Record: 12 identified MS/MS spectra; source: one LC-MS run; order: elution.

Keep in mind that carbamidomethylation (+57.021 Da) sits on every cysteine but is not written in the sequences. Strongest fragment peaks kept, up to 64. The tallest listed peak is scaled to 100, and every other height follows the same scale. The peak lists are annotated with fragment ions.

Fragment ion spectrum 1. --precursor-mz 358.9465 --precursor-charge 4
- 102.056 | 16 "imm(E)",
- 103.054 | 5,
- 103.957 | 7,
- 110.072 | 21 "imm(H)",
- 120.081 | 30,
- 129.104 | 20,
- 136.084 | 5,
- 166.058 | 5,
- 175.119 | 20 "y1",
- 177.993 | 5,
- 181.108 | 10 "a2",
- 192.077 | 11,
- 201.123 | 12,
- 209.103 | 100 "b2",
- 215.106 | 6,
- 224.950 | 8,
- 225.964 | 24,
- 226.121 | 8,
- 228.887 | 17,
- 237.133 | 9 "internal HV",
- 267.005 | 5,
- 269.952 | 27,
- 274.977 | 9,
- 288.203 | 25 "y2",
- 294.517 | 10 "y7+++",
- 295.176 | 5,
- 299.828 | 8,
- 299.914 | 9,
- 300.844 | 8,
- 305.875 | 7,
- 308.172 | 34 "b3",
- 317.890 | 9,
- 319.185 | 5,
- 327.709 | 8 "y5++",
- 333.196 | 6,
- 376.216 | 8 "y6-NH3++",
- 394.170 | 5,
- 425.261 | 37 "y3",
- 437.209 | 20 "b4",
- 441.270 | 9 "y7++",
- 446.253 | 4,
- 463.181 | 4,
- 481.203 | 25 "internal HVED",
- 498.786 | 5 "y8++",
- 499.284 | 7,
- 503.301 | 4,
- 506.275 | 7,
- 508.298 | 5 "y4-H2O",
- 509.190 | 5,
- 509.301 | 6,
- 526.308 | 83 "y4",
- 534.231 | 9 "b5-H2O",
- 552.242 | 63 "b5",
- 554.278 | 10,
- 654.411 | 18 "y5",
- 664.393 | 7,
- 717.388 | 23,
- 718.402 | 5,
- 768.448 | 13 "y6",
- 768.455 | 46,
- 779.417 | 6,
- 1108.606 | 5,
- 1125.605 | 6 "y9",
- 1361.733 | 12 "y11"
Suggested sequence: AHVEDINKTHLR
Match confidence: almost certain

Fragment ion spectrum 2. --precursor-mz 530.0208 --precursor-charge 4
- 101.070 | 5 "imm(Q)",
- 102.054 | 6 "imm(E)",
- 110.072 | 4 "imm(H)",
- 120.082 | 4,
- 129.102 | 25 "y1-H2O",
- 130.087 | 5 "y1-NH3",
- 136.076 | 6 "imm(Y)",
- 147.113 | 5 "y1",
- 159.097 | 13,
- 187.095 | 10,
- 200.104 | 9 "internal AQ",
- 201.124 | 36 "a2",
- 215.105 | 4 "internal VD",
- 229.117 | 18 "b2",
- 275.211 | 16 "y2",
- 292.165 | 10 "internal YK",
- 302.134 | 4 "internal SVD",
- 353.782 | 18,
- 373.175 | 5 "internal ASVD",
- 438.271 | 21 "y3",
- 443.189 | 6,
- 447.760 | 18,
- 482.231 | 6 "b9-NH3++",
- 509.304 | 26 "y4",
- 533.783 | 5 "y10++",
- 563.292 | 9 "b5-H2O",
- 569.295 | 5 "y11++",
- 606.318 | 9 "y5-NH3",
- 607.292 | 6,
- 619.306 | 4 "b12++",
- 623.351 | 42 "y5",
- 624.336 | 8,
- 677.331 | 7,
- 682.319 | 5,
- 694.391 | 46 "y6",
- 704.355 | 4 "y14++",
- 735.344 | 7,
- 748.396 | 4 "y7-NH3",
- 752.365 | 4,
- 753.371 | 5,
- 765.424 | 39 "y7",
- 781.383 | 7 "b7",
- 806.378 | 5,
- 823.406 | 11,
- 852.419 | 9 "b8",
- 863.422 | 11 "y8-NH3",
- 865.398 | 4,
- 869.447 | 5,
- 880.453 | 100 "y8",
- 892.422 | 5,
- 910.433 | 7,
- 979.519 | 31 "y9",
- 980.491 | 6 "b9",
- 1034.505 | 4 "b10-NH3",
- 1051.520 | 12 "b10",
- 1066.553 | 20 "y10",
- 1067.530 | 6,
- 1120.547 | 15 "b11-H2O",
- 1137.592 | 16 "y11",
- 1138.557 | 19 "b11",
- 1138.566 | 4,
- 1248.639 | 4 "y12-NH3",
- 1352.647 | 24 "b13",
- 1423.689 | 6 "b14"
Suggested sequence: VESKHEAAQASVDAANAYKK
Match confidence: almost certain

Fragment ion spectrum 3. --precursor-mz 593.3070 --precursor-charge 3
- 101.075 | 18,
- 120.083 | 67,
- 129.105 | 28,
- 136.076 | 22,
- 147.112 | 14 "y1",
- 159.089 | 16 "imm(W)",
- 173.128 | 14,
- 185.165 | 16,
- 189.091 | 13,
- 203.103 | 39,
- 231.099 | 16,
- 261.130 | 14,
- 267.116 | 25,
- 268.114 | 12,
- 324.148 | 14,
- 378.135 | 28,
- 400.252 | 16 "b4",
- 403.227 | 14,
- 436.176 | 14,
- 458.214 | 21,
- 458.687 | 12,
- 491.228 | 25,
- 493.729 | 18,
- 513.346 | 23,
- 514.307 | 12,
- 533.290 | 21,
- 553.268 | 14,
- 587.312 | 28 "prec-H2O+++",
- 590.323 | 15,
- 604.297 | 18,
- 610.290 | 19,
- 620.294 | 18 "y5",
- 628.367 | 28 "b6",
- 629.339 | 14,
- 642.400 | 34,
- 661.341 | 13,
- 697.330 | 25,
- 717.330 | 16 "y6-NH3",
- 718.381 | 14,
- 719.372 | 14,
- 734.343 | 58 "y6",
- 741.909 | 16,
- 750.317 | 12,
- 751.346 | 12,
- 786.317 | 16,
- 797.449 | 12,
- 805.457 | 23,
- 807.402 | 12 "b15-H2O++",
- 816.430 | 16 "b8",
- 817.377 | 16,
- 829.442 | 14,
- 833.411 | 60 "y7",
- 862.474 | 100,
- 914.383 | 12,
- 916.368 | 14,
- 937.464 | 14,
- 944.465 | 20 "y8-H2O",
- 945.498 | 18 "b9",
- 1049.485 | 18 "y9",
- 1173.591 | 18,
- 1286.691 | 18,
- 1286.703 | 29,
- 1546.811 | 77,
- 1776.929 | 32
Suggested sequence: TKAVEVTSEVNSWAEK
Match confidence: almost certain

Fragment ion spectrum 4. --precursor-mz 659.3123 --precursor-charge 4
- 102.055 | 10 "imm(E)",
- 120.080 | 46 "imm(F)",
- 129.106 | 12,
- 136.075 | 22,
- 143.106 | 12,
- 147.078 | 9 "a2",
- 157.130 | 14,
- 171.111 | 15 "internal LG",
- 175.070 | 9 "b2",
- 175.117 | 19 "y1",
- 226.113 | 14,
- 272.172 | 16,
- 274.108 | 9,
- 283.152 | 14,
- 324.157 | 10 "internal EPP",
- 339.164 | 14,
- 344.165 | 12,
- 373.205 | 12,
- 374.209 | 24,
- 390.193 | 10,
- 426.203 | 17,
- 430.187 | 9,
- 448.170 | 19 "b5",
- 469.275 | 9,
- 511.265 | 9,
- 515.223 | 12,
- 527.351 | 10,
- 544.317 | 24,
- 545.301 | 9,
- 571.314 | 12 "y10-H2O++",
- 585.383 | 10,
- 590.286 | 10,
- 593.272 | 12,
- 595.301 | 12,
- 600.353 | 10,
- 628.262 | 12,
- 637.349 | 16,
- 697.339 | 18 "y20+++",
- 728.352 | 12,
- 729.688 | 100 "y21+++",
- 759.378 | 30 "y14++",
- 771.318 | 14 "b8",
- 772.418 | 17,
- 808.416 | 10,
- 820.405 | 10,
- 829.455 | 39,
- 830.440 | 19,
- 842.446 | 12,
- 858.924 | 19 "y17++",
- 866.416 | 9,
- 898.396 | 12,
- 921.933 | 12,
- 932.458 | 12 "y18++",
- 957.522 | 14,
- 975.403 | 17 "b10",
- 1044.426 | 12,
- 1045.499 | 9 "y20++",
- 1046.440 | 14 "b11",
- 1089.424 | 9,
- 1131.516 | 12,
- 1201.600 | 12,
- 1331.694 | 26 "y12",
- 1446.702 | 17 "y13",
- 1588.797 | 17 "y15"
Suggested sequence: SSSGEPPEFGAAADGDADRNMVLGKR
Match confidence: highly likely

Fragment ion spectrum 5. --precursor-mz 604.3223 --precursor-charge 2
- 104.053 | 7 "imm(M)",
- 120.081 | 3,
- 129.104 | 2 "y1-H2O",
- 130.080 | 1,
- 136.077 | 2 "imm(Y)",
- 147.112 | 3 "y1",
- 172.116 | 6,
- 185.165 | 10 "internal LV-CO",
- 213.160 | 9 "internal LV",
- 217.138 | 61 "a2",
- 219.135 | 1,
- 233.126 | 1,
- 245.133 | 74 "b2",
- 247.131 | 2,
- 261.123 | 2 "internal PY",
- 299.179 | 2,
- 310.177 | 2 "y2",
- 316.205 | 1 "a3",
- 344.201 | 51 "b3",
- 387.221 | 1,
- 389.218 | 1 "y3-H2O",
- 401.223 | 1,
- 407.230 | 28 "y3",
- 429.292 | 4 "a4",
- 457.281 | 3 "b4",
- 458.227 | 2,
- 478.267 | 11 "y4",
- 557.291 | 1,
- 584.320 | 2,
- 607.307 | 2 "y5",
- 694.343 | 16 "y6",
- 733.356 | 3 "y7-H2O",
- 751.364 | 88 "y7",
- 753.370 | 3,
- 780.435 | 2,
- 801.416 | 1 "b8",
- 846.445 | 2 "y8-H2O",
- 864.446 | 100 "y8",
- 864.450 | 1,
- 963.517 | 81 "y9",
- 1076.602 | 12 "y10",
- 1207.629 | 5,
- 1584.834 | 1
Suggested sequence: MLVIGSEAPYK
Match confidence: almost certain

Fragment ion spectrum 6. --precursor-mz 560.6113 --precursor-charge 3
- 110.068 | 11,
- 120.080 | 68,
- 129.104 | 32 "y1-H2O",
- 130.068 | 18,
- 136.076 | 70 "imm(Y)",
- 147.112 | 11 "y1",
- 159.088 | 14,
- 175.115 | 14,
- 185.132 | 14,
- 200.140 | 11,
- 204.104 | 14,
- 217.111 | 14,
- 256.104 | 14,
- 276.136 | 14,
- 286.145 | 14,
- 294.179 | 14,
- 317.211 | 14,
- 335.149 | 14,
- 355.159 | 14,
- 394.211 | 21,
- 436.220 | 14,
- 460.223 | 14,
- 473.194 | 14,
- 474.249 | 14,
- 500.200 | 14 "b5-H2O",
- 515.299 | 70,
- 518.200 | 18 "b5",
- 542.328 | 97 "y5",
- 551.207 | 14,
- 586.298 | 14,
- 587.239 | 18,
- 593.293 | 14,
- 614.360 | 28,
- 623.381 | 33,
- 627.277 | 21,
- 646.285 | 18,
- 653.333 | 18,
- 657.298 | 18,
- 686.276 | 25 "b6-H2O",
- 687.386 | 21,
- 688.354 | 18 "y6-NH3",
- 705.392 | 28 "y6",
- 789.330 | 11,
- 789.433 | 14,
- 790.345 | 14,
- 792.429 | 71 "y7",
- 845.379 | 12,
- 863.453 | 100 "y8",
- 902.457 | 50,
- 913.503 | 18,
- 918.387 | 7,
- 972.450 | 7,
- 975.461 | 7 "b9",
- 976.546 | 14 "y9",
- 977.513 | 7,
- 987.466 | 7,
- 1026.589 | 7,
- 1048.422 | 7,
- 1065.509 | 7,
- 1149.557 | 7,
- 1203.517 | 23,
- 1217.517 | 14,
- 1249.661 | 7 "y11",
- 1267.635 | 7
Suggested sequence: VDESSWLASYPQGLK
Match confidence: almost certain

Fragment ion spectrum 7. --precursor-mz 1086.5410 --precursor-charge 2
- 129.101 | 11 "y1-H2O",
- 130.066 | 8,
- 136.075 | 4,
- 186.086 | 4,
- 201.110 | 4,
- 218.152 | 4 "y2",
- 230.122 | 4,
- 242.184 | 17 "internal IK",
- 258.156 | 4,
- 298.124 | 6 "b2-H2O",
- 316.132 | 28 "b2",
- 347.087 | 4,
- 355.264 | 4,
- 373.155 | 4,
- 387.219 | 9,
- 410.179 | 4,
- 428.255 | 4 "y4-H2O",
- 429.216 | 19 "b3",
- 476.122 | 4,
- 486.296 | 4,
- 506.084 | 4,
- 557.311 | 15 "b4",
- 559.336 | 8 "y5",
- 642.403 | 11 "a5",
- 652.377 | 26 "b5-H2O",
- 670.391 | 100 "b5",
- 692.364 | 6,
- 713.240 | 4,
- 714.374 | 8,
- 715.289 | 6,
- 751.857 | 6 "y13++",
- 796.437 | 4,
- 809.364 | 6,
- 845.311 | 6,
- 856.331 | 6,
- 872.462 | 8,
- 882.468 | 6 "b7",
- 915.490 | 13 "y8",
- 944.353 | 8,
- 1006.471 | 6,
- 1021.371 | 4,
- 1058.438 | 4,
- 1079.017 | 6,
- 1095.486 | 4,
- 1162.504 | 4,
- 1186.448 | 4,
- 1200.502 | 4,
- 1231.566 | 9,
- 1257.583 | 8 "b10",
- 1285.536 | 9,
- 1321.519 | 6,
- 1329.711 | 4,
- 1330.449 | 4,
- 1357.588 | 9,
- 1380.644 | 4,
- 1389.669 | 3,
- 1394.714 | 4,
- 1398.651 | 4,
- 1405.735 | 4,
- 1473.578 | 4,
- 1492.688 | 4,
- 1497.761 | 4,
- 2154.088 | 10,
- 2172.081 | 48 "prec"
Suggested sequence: EWIKIPDCNTPCVIEVAK
Match confidence: highly likely

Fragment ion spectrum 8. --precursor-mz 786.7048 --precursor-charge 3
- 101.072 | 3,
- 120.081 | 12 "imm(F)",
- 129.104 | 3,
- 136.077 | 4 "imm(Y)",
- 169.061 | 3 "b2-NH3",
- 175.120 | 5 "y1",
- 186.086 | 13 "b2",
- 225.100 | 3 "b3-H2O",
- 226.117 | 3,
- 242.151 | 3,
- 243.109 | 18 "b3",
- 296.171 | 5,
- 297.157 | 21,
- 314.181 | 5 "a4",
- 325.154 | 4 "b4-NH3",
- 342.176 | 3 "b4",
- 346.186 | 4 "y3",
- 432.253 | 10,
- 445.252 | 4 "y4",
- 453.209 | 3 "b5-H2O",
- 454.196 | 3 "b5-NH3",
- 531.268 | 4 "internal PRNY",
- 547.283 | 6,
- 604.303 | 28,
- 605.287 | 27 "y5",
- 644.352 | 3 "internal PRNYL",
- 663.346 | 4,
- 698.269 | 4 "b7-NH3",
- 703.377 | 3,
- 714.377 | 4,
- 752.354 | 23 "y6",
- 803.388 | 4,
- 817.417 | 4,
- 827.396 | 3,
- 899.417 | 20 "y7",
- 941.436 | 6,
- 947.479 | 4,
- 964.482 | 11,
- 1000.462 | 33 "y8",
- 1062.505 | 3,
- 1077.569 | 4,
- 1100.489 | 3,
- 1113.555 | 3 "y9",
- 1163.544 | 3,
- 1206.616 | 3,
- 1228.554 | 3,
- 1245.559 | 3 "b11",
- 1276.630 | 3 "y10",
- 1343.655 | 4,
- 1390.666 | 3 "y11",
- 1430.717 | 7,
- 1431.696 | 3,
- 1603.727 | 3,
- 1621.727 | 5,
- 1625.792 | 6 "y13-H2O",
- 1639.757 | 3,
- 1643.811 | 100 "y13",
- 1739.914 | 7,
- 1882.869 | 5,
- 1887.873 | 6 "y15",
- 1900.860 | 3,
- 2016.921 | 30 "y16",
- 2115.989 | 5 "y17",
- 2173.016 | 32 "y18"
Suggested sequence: ANGVEEDPRNYLTFFCVGNR
Match confidence: almost certain

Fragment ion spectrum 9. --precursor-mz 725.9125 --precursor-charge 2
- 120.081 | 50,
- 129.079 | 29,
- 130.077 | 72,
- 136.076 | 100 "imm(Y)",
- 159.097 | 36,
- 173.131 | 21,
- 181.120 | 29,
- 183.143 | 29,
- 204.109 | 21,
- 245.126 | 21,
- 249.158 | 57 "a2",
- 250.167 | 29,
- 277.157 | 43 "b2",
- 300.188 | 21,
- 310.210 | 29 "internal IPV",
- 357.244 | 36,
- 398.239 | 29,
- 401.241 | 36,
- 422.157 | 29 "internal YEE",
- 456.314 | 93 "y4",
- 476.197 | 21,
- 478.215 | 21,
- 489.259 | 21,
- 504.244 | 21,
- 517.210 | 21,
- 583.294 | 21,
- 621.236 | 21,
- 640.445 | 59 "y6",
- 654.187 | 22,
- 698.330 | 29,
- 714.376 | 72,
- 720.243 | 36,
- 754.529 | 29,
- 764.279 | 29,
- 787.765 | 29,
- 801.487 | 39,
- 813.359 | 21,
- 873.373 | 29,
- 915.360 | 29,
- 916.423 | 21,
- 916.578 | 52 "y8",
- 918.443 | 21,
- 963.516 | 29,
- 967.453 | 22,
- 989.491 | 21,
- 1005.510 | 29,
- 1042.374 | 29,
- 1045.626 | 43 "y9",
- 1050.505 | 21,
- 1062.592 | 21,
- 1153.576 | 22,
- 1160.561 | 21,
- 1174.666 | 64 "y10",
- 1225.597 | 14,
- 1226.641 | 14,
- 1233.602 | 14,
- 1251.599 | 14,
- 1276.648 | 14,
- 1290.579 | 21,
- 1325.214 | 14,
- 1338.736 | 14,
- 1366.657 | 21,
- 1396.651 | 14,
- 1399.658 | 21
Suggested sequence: IYEEYLAIPVIK
Match confidence: highly likely

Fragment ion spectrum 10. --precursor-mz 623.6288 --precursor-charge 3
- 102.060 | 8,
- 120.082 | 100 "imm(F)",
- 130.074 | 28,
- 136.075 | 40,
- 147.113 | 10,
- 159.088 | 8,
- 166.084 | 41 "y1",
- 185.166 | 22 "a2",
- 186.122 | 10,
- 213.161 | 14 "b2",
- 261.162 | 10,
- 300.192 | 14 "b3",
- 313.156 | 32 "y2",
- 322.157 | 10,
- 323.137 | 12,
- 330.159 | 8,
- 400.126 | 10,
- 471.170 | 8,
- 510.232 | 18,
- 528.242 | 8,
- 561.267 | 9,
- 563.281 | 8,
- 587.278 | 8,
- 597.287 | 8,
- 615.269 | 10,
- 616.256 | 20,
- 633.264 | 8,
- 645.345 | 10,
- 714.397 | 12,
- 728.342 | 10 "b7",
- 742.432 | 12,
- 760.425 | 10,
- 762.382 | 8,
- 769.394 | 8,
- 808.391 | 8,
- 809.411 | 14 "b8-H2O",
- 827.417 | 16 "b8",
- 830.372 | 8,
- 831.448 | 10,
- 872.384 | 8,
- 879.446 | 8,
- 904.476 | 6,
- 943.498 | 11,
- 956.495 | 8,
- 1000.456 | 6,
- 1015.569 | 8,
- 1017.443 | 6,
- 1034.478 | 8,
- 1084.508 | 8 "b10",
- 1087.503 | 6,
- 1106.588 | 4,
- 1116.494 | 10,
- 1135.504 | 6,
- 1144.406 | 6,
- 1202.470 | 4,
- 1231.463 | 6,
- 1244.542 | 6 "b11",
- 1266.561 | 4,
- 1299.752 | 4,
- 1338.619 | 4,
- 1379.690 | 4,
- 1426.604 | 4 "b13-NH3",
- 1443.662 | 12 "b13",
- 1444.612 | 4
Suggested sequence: VISPDDTVEQCQAIFF
Match confidence: almost certain

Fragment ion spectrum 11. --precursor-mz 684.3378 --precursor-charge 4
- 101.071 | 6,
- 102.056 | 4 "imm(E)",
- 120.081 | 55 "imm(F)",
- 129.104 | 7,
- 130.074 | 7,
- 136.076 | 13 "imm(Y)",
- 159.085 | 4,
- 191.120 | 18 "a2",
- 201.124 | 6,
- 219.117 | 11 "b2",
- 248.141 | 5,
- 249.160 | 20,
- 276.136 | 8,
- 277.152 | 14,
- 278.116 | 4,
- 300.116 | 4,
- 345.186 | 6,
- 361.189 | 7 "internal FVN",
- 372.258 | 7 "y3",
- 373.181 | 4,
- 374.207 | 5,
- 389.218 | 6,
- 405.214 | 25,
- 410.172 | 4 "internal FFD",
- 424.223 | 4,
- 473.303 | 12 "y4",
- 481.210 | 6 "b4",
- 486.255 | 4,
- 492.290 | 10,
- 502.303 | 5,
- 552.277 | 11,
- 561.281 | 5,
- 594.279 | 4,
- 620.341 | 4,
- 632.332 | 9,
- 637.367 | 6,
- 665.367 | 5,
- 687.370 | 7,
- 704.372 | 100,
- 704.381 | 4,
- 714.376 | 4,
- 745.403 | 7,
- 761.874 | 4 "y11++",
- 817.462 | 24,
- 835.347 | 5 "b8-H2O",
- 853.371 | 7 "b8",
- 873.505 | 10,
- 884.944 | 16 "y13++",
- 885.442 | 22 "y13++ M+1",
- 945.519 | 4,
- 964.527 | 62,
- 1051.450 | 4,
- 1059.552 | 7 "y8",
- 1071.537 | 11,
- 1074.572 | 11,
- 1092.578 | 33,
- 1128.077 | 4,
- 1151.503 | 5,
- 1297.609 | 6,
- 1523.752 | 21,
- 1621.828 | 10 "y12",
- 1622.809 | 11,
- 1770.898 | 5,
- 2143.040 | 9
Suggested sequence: AFFDISDGIFVNYWWREDTPKK
Match confidence: highly likely

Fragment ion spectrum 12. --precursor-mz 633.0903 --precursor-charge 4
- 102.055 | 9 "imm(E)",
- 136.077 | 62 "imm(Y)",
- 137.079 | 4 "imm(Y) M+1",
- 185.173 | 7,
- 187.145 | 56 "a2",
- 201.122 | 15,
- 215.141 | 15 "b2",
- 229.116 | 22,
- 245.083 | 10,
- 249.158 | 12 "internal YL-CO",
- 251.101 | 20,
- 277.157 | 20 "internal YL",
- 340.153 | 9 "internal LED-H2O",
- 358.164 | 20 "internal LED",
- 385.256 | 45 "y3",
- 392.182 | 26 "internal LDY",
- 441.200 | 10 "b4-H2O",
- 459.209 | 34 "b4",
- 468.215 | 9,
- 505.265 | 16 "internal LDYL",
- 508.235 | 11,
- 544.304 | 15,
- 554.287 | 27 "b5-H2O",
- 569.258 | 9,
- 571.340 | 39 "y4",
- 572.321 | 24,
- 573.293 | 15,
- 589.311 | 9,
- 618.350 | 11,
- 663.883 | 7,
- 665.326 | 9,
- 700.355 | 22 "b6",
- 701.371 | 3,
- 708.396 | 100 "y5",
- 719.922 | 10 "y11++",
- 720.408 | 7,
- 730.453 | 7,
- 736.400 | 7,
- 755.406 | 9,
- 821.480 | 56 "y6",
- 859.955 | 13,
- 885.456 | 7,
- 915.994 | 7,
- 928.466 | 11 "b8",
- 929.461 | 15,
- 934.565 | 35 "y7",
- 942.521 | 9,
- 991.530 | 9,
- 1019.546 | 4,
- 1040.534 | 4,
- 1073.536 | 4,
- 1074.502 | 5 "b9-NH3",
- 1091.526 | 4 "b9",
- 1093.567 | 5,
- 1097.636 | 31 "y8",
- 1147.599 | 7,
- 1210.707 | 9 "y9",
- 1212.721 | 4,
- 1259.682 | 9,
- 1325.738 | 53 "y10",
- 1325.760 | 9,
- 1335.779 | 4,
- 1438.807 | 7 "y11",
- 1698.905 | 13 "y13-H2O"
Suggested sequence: TLEDLQLDYLDLYLIHWPIR
Match confidence: almost certain

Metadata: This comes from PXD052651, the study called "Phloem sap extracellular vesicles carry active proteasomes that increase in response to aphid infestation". The sample originates from Cucumis melo var. momordica. Conditions of this sample: material: phloem sap extracellular vesicles. Protein cleavage by trypsin. Instrument | TripleTOF 5600.